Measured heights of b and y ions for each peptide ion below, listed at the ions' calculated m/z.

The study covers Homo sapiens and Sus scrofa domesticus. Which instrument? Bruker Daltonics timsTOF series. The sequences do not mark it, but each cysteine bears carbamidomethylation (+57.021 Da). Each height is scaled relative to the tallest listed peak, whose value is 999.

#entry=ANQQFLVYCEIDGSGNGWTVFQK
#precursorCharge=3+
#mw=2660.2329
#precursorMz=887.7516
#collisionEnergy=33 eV
Mass,Int.,label
404.72,779,y6^2
422.24,670,y3
442.20,680,b4
490.25,670,y8^2
521.31,834,y4
589.27,549,b5
590.79,736,y11^2
622.36,856,y5
648.30,637,y12^2
702.36,659,b6
769.37,856,y14^2
801.43,768,b7
808.44,736,y6
849.38,845,y15^2
865.46,867,y7
930.91,999,y16^2
964.49,538,b8
979.50,571,y8
980.45,823,y17^2
1124.52,516,b9
1180.57,746,y11
1253.56,99,b10
1295.60,307,y12

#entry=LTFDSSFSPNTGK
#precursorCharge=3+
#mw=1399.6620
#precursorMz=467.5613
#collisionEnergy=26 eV
Mass,Int.,label
302.16,556,y6^2
305.18,449,y3
419.22,354,y4
477.23,129,b4
516.28,999,y5
564.27,415,b5
603.31,505,y6
651.30,331,b6
750.38,202,y7
798.37,354,b7
924.44,174,y9
1039.47,180,y10

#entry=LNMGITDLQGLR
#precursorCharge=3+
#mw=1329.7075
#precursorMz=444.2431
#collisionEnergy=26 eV
Mass,Int.,label
359.17,824,b3
416.20,381,b4
473.28,690,y4
586.37,216,y5
701.39,999,y6
802.44,299,y7

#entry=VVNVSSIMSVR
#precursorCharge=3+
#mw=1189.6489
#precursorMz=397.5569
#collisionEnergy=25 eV
Mass,Int.,label
313.19,497,b3
361.22,431,y3
412.26,775,b4
492.26,999,y4
586.32,284,b6
605.34,461,y5
692.38,414,y6
779.41,384,y7
878.48,402,y8
992.52,53,y9

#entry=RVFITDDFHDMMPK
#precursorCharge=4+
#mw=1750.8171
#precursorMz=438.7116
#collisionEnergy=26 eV
Mass,Int.,label
244.17,392,y2
256.18,357,b2
379.67,828,y6^2
403.25,999,b3
506.25,364,y4
516.33,64,b4
568.23,757,y9^2
618.75,606,y10^2
621.27,599,y5
758.33,685,y6
905.40,528,y7
1135.45,171,y9

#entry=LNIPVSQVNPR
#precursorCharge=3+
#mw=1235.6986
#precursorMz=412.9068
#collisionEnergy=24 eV
Mass,Int.,label
228.13,579,b2
272.17,621,y2
341.22,493,b3
386.21,999,y3
438.27,487,b4
485.28,627,y4
537.34,329,b5
613.34,822,y5
624.37,299,b6
700.37,432,y6
752.43,347,b7
799.44,347,y7
896.49,426,y8

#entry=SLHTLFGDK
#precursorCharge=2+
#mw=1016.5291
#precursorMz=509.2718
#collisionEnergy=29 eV
Mass,Int.,label
262.14,271,y2
319.16,359,y3
338.18,686,b3
439.23,397,b4
466.23,625,y4
552.31,257,b5
579.31,662,y5
680.36,999,y6
699.38,180,b6
756.40,204,b7
817.42,613,y7
871.43,150,b8
930.50,91,y8

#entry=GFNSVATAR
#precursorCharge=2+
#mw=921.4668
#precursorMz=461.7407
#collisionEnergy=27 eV
Mass,Int.,label
175.12,60,y1
246.16,639,y2
319.14,386,b3
347.20,426,y3
418.24,999,y4
517.31,493,y5
576.28,360,b6
604.34,466,y6
718.38,313,y7

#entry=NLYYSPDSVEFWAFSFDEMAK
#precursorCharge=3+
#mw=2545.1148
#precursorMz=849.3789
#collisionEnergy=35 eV
Mass,Int.,label
391.20,669,b3
478.23,376,y4
554.26,779,b4
593.26,412,y5
616.28,880,y10^2
641.29,440,b5
740.33,999,y6
827.36,586,y7
853.37,641,b7
953.42,760,y16^2
974.43,816,y8
1039.47,192,b9
1045.47,596,y9
1168.52,275,b10
1231.55,394,y10
1315.58,101,b11

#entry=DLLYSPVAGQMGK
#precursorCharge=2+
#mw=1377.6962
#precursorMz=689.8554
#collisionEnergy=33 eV
Mass,Int.,label
520.25,500,y5
591.29,448,y6
592.30,427,b5
690.36,999,y7
787.41,926,y8
788.42,562,b7
874.45,531,y9
1037.51,406,y10

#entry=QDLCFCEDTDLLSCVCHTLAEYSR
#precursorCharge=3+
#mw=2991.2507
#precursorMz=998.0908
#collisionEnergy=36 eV
Mass,Int.,label
244.09,999,b2
357.18,419,b3
425.21,247,y3
517.21,514,b4
625.29,219,y5
664.28,514,b5
741.83,951,y12^2
962.95,466,y16^2
1020.46,561,y17^2
1165.00,438,y19^2
1238.53,371,y20^2

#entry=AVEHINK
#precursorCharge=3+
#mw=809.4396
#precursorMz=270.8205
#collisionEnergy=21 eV
Mass,Int.,label
256.15,563,y4^2
261.16,999,y2
370.21,668,y6^2
374.24,766,y3
511.30,774,y4
640.34,368,y5

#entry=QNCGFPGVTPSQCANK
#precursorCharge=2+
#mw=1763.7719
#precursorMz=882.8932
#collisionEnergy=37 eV
Mass,Int.,label
261.16,493,y2
403.14,703,b3
607.23,999,b5
707.31,481,y6
804.37,777,y7
860.37,456,b8
905.41,814,y8
1158.56,913,y11
1273.56,715,b12
1305.63,555,y12